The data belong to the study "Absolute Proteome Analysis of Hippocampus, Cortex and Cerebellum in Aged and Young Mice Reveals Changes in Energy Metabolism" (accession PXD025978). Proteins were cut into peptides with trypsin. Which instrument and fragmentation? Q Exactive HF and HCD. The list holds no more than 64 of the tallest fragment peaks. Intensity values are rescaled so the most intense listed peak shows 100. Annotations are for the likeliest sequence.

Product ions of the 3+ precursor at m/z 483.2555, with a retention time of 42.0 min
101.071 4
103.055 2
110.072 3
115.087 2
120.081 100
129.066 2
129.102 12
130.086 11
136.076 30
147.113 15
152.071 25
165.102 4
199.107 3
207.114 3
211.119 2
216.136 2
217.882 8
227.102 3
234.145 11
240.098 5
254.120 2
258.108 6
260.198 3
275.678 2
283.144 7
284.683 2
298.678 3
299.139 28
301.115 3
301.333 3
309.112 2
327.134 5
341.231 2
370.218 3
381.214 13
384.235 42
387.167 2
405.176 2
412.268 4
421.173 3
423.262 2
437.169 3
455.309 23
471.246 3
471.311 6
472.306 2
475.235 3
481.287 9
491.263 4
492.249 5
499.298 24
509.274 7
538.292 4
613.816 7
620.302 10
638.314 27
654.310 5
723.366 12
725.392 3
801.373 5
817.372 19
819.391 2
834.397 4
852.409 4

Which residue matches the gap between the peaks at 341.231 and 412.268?
A gap of 71.037 fits alanine (A), residue mass 71.037.

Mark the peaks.
147.113,y1
260.198,y2
423.262,y3
538.292,y4
723.366,y6
852.409,y7
475.235,y8(2+)
341.231,b3
412.268,b4
499.298,b5
298.678,b6(2+)
725.392,b7
129.102,y1-H2O
130.086,y1-NH3
834.397,y7-H2O
211.119,b2-NH3
481.287,b5-H2O
301.115,internal-GQD
101.071,imm(Q)
136.076,imm(Y)

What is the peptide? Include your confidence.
{"ARIASPEGQDYLK": "99%"}

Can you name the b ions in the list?
b3, b4, b5, b6 and b7.

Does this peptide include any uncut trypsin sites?
1: after R2.

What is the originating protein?
RNA-splicing ligase RtcB homolog (Rtcb, Q99LF4), residues 296 to 308.